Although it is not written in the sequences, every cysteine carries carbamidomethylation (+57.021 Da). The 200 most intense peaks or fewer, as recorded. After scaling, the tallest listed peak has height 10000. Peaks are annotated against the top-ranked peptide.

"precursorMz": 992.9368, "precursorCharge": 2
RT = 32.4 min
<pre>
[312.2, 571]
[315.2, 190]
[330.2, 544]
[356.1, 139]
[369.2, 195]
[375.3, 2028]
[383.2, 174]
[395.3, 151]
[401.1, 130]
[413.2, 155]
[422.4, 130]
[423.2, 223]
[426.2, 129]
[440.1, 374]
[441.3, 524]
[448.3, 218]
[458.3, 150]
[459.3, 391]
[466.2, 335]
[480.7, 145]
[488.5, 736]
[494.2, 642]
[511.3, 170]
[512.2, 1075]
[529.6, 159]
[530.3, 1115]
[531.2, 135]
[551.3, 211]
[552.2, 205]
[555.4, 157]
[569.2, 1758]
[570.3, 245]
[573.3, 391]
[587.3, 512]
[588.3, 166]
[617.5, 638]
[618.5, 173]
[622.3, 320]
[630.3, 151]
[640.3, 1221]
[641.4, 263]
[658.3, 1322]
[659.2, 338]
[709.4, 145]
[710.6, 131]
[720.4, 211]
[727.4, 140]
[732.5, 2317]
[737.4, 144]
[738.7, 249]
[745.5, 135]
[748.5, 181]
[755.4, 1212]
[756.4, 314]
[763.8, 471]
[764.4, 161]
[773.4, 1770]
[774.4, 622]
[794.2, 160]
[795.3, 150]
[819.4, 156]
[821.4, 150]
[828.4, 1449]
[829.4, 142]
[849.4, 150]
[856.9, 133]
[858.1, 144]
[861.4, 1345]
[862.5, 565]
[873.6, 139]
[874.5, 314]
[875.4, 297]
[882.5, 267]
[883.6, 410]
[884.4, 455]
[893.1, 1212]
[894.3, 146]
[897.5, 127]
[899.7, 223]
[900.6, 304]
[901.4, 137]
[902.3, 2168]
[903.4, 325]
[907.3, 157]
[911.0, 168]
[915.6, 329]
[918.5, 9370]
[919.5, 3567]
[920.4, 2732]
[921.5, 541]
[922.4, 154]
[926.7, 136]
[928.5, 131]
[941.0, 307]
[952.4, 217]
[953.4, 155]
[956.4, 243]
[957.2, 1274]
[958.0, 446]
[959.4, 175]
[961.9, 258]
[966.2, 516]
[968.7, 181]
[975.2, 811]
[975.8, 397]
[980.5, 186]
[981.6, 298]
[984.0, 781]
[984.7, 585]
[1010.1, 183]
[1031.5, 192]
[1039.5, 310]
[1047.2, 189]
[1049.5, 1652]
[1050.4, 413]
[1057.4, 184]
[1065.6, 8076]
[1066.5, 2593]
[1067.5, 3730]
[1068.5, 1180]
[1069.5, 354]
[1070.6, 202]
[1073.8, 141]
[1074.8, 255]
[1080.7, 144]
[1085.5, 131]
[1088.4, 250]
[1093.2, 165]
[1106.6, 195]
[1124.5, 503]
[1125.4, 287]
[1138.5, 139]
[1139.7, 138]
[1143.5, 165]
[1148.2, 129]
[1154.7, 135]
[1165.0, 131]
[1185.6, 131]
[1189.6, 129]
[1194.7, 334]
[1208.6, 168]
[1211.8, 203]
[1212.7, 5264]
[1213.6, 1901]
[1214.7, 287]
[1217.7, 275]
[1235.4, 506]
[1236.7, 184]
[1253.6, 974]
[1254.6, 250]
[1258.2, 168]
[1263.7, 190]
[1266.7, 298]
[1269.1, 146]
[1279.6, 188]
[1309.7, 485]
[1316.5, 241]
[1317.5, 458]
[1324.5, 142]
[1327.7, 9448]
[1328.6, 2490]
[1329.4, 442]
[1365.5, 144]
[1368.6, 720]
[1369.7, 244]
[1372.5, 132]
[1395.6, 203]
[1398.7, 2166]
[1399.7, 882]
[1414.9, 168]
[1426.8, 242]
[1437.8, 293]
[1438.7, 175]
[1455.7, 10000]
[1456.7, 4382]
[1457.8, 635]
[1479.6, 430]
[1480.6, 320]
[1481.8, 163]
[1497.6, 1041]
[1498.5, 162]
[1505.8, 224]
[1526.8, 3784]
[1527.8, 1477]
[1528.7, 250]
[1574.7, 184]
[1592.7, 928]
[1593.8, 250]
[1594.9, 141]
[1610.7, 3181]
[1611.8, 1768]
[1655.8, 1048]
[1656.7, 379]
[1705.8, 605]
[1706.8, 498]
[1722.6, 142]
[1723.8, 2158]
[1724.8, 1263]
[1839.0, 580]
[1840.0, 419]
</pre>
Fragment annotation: 375.3 -> y_3; 488.5 -> y_4; 617.5 -> y_5; 732.5 -> y_6; 861.4 -> y_7; 918.5 -> y_8; 1065.6 -> y_9; 1212.7 -> y_10; 1327.7 -> y_11; 1398.7 -> y_12; 1455.7 -> y_13; 1526.8 -> y_14; 1655.8 -> y_15; 828.4 -> y_15 2+; 893.1 -> y_16 2+; 330.2 -> b_3; 459.3 -> b_4; 530.3 -> b_5; 587.3 -> b_6; 658.3 -> b_7; 773.4 -> b_8; 920.4 -> b_9; 1067.5 -> b_10; 1124.5 -> b_11; 1253.6 -> b_12; 1368.6 -> b_13; 1497.6 -> b_14; 1610.7 -> b_15; 1723.8 -> b_16; 900.6 -> y_8-H2O; 1309.7 -> y_11-H2O; 1437.8 -> y_13-H2O; 312.2 -> b_3-H2O; 441.3 -> b_4-H2O; 512.2 -> b_5-H2O; 569.2 -> b_6-H2O; 640.3 -> b_7-H2O; 755.4 -> b_8-H2O; 902.3 -> b_9-H2O; 1049.5 -> b_10-H2O; 1235.4 -> b_12-H2O; 1479.6 -> b_14-H2O; 1592.7 -> b_15-H2O; 1705.8 -> b_16-H2O; 1039.5 -> a_10; 984.0 -> prec-H2O 2+; 531.2 -> b_5 13C; 570.3 -> b_6-H2O 13C; 588.3 -> b_6 13C; 618.5 -> y_5 13C; 641.4 -> b_7-H2O 13C; 659.2 -> b_7 13C; 756.4 -> b_8-H2O 13C; 774.4 -> b_8 13C; 862.5 -> y_7 13C; 903.4 -> b_9-H2O 13C; 919.5 -> y_8 13C; 921.5 -> b_9 13C; 1050.4 -> b_10-H2O 13C; 1066.5 -> y_9 13C; 1068.5 -> b_10 13C; 1125.4 -> b_11 13C; 1213.6 -> y_10 13C; 1254.6 -> b_12 13C; 1328.6 -> y_11 13C; 1369.7 -> b_13 13C; 1399.7 -> y_12 13C; 1438.7 -> y_13-H2O 13C; 1456.7 -> y_13 13C; 1480.6 -> b_14-H2O 13C; 1498.5 -> b_14 13C; 1527.8 -> y_14 13C; 1593.8 -> b_15-H2O 13C; 1611.8 -> b_15 13C; 1656.7 -> y_15 13C; 1706.8 -> b_16-H2O 13C; 1724.8 -> b_16 13C
Ranked matches:
1. EAEEAGADFFGEDEIIDK, probability 0.99
Modifications: none
Molecular formula: C86H125N19O35
Calculated mass: 1983.8585 Da
Mass error: +0.3 ppm
Intensity explained: 81%
Bonds covered: 15 of 17
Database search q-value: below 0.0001
Protein: Large ribosomal subunit protein uL1 (rplA, A0AAC9W2D1)
Location: 85-102
Measured neutral mass: 1983.859 Da
Residues the ladder does not order: E1-A2, D17-K18

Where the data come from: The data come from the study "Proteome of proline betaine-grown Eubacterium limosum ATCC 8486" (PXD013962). The analysed material came from Eubacterium limosum. Enzymatic digestion was performed using trypsin. Mass spectrometer: Orbitrap Fusion. Fragments were measured at unit resolution, so match them within 0.5 m/z.